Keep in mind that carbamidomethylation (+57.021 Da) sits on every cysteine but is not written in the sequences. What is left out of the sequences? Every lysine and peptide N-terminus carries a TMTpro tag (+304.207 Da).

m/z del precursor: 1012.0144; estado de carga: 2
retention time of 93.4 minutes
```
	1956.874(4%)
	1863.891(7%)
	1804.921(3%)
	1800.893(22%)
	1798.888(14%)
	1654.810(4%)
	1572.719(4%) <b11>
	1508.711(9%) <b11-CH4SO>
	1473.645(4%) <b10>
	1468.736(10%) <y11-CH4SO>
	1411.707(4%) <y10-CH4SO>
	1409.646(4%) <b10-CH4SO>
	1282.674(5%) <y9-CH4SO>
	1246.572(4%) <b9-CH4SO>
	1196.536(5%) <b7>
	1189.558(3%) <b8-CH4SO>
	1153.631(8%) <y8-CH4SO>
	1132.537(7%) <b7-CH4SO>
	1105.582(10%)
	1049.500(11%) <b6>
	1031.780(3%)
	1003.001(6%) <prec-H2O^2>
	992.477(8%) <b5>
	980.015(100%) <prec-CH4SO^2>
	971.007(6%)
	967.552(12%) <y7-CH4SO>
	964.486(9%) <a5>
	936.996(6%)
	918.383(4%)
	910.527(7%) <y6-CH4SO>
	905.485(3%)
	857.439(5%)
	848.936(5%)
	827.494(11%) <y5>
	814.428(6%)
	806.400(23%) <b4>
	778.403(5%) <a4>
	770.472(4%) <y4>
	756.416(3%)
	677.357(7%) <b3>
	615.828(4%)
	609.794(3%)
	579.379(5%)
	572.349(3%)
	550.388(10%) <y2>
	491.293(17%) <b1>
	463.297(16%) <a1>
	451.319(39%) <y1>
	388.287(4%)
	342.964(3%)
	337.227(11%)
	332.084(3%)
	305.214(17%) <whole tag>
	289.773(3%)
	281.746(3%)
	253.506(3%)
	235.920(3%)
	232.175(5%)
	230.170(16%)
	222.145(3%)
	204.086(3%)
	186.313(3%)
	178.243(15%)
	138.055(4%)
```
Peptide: WGEEWGM(ox)GGYVK 0.99
Mods: oxidation on M7 | Theoretical neutral mass: 2022.0166 Da | Mass error: -1.2 ppm | Intensity explained: 64% | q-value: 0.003 | Protein's organism: Homo sapiens | Residues the ladder does not order: G2-E3, G9-Y10

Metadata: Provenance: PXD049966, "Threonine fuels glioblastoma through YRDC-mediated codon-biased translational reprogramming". Sampled organism(s): Homo sapiens. The study asks how threonine and the tRNA t6A-modifying enzyme YRDC support elevated translation in glioblastoma stem cells. Proteomes of patient-derived glioblastoma stem cells grown in control or threonine-altered medium were compared using multiplexed TMTpro labelling. The sample: strain: GSC456; material: glioblastoma stem cells; health: glioblastoma; fraction: 04. Proteins were proteolysed with trypsin. The instrument was Orbitrap Fusion Lumos, and the fragmentation method was HCD.